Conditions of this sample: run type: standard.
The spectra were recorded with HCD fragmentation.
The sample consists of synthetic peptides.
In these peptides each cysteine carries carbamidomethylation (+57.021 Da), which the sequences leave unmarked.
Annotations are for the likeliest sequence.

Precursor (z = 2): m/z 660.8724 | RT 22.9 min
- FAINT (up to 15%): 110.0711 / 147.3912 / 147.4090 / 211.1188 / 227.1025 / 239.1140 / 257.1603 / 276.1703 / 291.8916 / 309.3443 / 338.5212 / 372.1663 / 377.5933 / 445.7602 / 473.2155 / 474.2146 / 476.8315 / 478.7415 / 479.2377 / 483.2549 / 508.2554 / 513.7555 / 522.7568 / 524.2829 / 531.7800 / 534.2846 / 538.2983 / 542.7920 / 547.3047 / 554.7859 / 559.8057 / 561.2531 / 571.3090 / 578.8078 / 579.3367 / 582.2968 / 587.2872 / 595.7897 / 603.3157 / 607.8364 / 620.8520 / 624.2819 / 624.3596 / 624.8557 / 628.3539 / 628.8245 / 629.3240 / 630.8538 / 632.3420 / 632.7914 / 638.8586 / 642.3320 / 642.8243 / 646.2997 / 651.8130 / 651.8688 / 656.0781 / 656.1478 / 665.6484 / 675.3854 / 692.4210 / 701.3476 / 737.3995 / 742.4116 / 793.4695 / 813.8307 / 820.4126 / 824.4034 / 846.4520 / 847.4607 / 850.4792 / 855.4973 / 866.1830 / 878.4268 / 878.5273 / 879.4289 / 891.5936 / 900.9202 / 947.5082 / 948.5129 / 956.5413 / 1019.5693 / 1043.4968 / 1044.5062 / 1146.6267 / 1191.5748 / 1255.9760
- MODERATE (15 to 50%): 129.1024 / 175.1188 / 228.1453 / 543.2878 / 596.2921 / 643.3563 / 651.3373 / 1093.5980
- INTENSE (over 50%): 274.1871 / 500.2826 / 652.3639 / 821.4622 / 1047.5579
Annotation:
y1: 175.1188
y2: 274.1871
y4: 500.2826
y5: 629.3240
y6: 742.4116
y7: 855.4973
y8: 956.5413
y9: 1093.5980
y9++: 547.3047
b2: 228.1453
b5: 579.3367
b6: 692.4210
b7: 821.4622
b9: 1047.5579
b9++: 524.2829
b10: 1146.6267
y2-NH3: 257.1603
y4-NH3: 483.2549
y9-H2O++: 538.2983
b2-NH3: 211.1188
a7: 793.4695
a9: 1019.5693
p-H2O++: 651.8688
p-NH3++: 652.3639
int(EP): 227.1025
int(HT): 239.1140
H immonium: 110.0711
Sequence: ARHTLLEPEVR (99%)
Molecular formula: C57H97N19O17
Precursor mass error: -0.6 ppm
Explained intensity: 59%
Cleavages seen: 8 of 10
Precursor neutral mass: 1319.730 Da
Stretches of unproven order: A1-R2, P8-E9